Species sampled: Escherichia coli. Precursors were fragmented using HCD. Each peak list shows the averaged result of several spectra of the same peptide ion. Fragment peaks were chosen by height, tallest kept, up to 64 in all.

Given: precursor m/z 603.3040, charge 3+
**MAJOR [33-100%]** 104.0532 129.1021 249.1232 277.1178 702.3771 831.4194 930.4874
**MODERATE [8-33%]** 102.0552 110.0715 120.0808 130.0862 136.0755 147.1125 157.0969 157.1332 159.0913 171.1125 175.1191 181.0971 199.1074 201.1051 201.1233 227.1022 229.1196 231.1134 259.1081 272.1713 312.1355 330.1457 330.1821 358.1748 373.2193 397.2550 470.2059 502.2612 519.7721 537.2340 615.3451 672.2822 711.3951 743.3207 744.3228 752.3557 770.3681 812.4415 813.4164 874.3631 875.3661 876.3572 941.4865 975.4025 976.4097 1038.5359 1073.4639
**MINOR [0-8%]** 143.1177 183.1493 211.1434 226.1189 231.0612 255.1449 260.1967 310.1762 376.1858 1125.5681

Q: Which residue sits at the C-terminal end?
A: K (lysine).

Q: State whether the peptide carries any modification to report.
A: Yes: deamidation on N1.

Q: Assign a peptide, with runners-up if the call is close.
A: N(+0.98)DNKPLSPETWQHLK, 95%

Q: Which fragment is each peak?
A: 147.1125 = y1; 260.1967 = y2; 397.2550 = y3; 711.3951 = y5; 812.4415 = y6; 941.4865 = y7; 1038.5359 = y8; 519.7721 = y8(2+); 1125.5681 = y9; 231.0612 = b2; 770.3681 = b7; 129.1021 = y1-H2O; 130.0862 = y1-NH3; 277.1178 = b5-NH3(2+); 752.3557 = b7-H2O; 358.1748 = int(DNK); 102.0552 = E immonium; 110.0715 = H immonium; 159.0913 = W immonium

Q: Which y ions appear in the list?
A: y1, y2, y3, y5, y6, y7, y8 and y9.

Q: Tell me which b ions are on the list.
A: b2 and b7.

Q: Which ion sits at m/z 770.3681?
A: That's b7 at m/z 770.3681, in other words the first 7 residues (NDNKPLS), charge 1+.

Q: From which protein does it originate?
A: Phosphoenolpyruvate carboxykinase (ATP) (pckA, P22259), residues 92 to 106.